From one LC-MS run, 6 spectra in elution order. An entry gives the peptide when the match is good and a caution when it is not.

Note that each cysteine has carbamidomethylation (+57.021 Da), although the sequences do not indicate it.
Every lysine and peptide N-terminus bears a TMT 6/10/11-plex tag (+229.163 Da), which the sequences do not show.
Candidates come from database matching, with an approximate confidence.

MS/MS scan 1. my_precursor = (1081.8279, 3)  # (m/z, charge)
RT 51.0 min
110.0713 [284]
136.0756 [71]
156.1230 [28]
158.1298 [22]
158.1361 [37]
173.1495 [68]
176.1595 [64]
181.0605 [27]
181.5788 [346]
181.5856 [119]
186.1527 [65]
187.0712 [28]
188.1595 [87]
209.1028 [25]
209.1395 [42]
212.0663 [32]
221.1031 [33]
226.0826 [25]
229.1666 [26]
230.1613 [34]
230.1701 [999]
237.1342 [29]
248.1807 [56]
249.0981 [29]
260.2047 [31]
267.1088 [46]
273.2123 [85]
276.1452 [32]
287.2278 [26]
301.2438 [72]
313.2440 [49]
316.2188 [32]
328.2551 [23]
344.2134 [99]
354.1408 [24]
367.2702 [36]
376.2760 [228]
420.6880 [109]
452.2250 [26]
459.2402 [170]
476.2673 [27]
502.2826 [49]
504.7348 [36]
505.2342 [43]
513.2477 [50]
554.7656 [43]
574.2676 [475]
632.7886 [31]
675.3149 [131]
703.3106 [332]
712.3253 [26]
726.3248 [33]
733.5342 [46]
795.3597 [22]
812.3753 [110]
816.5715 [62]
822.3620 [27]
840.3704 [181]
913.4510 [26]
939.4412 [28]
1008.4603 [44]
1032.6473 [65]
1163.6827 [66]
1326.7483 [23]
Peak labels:
* 376.2760 = y1 +K
* 733.5342 = y2 +K
* 367.2702 = y2++
* 344.2134 = b1 +N
* 459.2402 = b2 +D
* 574.2676 = b3 +D
* 703.3106 = b4 +E
* 840.3704 = b5 +H
* 420.6880 = b5++
* 939.4412 = b6 +V
* 1163.6827 = y6-CH4SO
* 1326.7483 = y7-CH4SO
* 822.3620 = b5-H2O
* 1008.4603 = b7-H3PO4
* 504.7348 = b7-H3PO4++
* 632.7886 = b9-H3PO4++
* 316.2188 = a1
* 675.3149 = a4
* 812.3753 = a5
* 110.0713 = immonium H
* 136.0756 = immonium Y
* 230.1701 = tag ion
* 505.2342 = b7-H3PO4++ M+1
Candidates: {"NDDEHVS(+79.97)QQGEESSYM(+15.99)SEMKK selected as M+2": "likely, 65%", "NDDEHVS(+79.97)QQGEESSYMSEM(+15.99)KK selected as M+2": "unlikely, 30%"}
The fragments leave the site open.
Organism: Plasmodium falciparum; Neutral mass: 3242.462 Da (M+2 peak)

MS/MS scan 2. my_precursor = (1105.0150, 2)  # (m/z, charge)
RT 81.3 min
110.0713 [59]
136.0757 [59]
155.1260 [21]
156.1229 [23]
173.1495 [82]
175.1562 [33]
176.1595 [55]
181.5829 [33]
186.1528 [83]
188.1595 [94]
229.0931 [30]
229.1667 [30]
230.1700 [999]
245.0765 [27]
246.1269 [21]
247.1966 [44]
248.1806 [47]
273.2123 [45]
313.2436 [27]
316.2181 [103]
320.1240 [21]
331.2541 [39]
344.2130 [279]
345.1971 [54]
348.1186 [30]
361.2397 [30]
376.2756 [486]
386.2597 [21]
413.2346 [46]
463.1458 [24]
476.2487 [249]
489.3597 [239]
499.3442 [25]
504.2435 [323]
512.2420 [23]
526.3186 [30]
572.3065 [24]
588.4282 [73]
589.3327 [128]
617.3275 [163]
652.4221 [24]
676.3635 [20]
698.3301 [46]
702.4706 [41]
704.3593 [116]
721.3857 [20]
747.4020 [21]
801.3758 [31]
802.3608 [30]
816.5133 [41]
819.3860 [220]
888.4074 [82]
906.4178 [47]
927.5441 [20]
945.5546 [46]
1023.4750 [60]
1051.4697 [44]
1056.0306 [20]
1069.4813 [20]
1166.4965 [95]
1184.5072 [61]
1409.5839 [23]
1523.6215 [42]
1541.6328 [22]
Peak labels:
* 376.2756 = y1 +K
* 489.3597 = y2 +I
* 588.4282 = y3 +V
* 702.4706 = y4 +N
* 816.5133 = y5 +N
* 945.5546 = y6 +E
* 344.2130 = b1 +N
* 504.2435 = b2 +C
* 617.3275 = b3 +L
* 704.3593 = b4 +S
* 819.3860 = b5 +D
* 927.5441 = y6-H2O
* 801.3758 = b5-H2O
* 802.3608 = b5-NH3
* 888.4074 = b6-H3PO4
* 1051.4697 = b7-H3PO4
* 1166.4965 = b8-H3PO4
* 1409.5839 = b10-H3PO4
* 1523.6215 = b11-H3PO4
* 316.2181 = a1
* 476.2487 = a2
* 589.3327 = a3
* 676.3635 = a4
* 1056.0306 = prec-H3PO4++
* 229.0931 = int(NN)
* 245.0765 = int(DE)
* 136.0757 = immonium Y
* 230.1700 = tag ion
Candidates: {"NCLSDS(+79.97)YDENNVIK": "confident, 99%"}
Modified residues: phosphorylation on S6; Molecular formula: C84[13C]8H148N21[15N]2O35PS; Organism: Plasmodium falciparum; Neutral mass: 2208.015 Da; Termini: one end was not made by the enzyme

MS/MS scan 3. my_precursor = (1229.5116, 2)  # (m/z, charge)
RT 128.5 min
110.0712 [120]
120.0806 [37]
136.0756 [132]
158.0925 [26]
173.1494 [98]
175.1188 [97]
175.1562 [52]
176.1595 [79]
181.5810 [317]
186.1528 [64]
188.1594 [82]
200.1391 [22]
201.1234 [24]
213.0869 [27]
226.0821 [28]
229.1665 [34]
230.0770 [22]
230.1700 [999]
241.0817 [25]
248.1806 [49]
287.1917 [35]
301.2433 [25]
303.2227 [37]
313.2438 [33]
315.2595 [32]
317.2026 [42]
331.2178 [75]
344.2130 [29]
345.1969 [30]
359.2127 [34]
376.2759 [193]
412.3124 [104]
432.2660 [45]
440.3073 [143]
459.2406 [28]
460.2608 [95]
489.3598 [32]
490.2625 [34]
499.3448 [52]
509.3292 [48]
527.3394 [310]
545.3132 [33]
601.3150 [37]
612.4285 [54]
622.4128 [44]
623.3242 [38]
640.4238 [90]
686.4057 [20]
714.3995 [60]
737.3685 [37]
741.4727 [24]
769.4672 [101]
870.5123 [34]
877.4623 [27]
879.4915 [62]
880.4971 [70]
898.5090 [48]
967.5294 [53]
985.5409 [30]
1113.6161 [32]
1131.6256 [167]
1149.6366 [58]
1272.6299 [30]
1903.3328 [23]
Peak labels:
* 175.1188 = y1 +R
* 490.2625 = y4 +SVE
* 879.4915 = y7 +YII
* 331.2178 = b1 +T
* 460.2608 = b2 +E
* 623.3242 = b3 +Y
* 737.3685 = b4 +N
* 158.0925 = y1-NH3
* 303.2227 = a1
* 432.2660 = a2
* 136.0756 = immonium Y
* 230.1700 = tag ion
* 880.4971 = y7 M+1
Candidates: {"TEYNS(+79.97)S(+79.97)DYNDYIISVER selected as M+1": "unlikely, 25%", "TEYNS(+79.97)SDY(+79.97)NDYIISVER selected as M+1": "unlikely, 25%", "TEYNSS(+79.97)DY(+79.97)NDYIISVER selected as M+1": "unlikely, 25%", "other": "unlikely, 25%"}
The fragments leave the site open.
Neutral mass: 2457.009 Da (M+1 peak)

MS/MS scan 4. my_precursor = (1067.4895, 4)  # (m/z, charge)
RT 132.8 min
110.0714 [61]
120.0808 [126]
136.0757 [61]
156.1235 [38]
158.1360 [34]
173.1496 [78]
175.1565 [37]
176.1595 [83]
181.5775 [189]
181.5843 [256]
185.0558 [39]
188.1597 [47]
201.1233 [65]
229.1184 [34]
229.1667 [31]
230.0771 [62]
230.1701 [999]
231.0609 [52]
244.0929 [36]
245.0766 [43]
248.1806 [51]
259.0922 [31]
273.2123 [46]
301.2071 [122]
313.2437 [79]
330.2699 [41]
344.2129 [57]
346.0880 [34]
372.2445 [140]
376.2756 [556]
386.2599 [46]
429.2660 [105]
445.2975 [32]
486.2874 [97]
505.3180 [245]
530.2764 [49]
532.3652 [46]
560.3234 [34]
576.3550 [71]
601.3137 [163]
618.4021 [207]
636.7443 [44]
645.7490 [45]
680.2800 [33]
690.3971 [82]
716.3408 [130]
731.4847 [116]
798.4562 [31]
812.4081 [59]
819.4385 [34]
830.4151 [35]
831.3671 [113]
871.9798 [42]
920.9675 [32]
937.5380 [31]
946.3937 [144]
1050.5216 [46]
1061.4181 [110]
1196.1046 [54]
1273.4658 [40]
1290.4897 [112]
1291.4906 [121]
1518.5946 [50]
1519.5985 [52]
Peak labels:
* 376.2756 = y1 +K
* 505.3180 = y2 +E
* 618.4021 = y3 +L
* 731.4847 = y4 +L
* 301.2071 = b1 +A
* 372.2445 = b2 +A
* 429.2660 = b3 +G
* 486.2874 = b4 +G
* 601.3137 = b5 +D
* 716.3408 = b6 +D
* 831.3671 = b7 +D
* 946.3937 = b8 +D
* 1061.4181 = b9 +D
* 1290.4897 = b11 +ND
* 1518.5946 = b13 +ID
* 1273.4658 = b11-NH3
* 273.2123 = a1
* 201.1233 = int(DI-CO)
* 229.1184 = int(DI)
* 230.0771 = int(DN)
* 231.0609 = int(DD)
* 346.0880 = int(DDD)
* 560.3234 = int(KDS)
* 120.0808 = immonium F
* 230.1701 = tag ion
* 1291.4906 = b11 M+1
* 1519.5985 = b13 M+1
Candidates: {"AAGGDDDDDNDIDLFGDDDDNTKDSAS(+79.97)NLLLEK selected as M+1": "unlikely, 35%", "AAGGDDDDDNDIDLFGDDDDNTKDS(+79.97)ASNLLLEK selected as M+1": "unlikely, 30%", "AAGGDDDDDNDIDLFGDDDDNT(+79.97)KDSASNLLLEK selected as M+1": "unlikely, 10%", "other": "unlikely, 25%"}
The fragments leave the site open.
Neutral mass: 4265.929 Da (M+1 peak)

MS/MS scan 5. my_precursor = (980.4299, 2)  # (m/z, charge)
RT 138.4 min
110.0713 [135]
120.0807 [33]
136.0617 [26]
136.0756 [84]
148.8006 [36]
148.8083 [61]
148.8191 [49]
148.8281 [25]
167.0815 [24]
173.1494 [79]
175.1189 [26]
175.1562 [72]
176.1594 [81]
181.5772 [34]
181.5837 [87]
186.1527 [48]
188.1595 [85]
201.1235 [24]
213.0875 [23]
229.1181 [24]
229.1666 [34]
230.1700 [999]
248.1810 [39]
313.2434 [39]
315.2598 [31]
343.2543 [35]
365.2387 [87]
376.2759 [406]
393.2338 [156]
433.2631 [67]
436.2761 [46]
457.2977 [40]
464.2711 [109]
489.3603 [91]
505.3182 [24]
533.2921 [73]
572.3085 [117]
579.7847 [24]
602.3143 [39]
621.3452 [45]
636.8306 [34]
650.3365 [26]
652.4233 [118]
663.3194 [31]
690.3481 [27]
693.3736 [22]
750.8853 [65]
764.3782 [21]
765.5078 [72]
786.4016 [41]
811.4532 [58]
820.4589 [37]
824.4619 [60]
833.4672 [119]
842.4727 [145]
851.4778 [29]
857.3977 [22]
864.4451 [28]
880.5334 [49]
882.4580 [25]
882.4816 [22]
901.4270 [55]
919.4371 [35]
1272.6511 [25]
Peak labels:
* 376.2759 = y1 +K
* 489.3603 = y2 +I
* 652.4233 = y3 +Y
* 765.5078 = y4 +I
* 880.5334 = y5 +D
* 393.2338 = b1 +Y
* 464.2711 = b2 +A
* 533.2921 = b3-H3PO4
* 365.2387 = a1
* 436.2761 = a2
* 136.0756 = immonium Y
* 230.1700 = tag ion
Candidates: {"YAS(+79.97)S(+79.97)TT(+79.97)DIYIK": "possible, 40%", "YAS(+79.97)S(+79.97)T(+79.97)TDIYIK": "unlikely, 35%", "YAS(+79.97)ST(+79.97)T(+79.97)DIYIK": "unlikely, 20%"}
The fragments leave the site open.
Organism: Plasmodium falciparum; Neutral mass: 1958.845 Da

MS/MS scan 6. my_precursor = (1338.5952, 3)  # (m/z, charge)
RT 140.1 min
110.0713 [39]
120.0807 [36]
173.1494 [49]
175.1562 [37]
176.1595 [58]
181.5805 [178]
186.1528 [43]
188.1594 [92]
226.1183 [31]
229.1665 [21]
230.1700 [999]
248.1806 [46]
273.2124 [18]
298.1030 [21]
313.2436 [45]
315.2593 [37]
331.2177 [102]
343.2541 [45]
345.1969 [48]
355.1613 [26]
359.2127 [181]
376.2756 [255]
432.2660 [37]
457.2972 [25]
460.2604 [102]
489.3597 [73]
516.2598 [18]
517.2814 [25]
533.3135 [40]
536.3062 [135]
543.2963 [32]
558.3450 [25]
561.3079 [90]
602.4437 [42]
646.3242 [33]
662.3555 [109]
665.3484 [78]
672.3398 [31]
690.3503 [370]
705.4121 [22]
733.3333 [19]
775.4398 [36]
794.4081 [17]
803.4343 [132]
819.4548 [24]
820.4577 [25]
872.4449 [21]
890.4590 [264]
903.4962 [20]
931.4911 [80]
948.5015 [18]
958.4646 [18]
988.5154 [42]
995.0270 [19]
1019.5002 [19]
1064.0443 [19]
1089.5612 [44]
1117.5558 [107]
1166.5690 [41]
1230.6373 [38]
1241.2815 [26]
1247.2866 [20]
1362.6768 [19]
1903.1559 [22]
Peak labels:
* 376.2756 = y1 +K
* 536.3062 = y2 +C
* 665.3484 = y3 +E
* 890.4590 = y5 +PQ
* 1019.5002 = y6 +E
* 1166.5690 = y7 +F
* 359.2127 = b1 +E
* 460.2604 = b2 +T
* 561.3079 = b3 +T
* 690.3503 = b4 +E
* 803.4343 = b5 +I
* 931.4911 = b6 +Q
* 988.5154 = b7 +G
* 1117.5558 = b8 +E
* 1230.6373 = b9 +I
* 872.4449 = y5-H2O
* 543.2963 = b3-H2O
* 672.3398 = b4-H2O
* 331.2177 = a1
* 432.2660 = a2
* 533.3135 = a3
* 662.3555 = a4
* 775.4398 = a5
* 903.4962 = a6
* 1089.5612 = a8
* 226.1183 = int(PQ)
* 355.1613 = int(EPQ)
* 120.0807 = immonium F
* 230.1700 = tag ion
Candidates: {"ETTEIQGEIMGET(+79.97)KS(+79.97)S(+79.97)IEADFEPQECK": "probable, 85%", "other": "unlikely, 15%"}
Modified residues: phosphorylation on T13, phosphorylation on S15 and phosphorylation on S16; Molecular formula: C152[13C]12H267N35[15N]3O67P3S2; Organism: Plasmodium falciparum; Neutral mass: 4012.764 Da

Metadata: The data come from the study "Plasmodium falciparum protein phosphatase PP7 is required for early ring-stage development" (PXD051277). Biological source: Plasmodium falciparum 3D7. The study examines the role of the calcium-dependent phosphatase PP7 in asexual blood-stage Plasmodium falciparum using a rapamycin-inducible DiCre gene disruption line. Schizonts from vehicle (DMSO) and rapamycin-treated PP7-HA:loxP parasites (five replicates each) were pooled into one TMT10plex set for phosphoproteomics, so each run mixes both conditions. Saponin-lysed schizont pellets, urea lysis, LysC/trypsin digestion, TMT10plex labelling and pooling, SMOAC (TiO2 then Fe-NTA) phosphopeptide enrichment, basic reversed-phase fractionation; Orbitrap Eclipse with HCD MS2 or SPS-MS3 acquisition. Experimental condition: strain: 3D7 DiCre PP7-HA:loxP; material: schizonts (saponin-lysed parasite pellet); medium: RPMI 1640 with Albumax II in human erythrocytes; extract: SMOAC phosphopeptide enrichment, basic reversed-phase fractionation; tmt channels: vehicle (DMSO) vs rapamycin-induced PP7 disruption, 5 each; fraction: fraction 4. Proteins were digested with trypsin. The fragmentation method was HCD, and the measurements were made on Orbitrap Eclipse.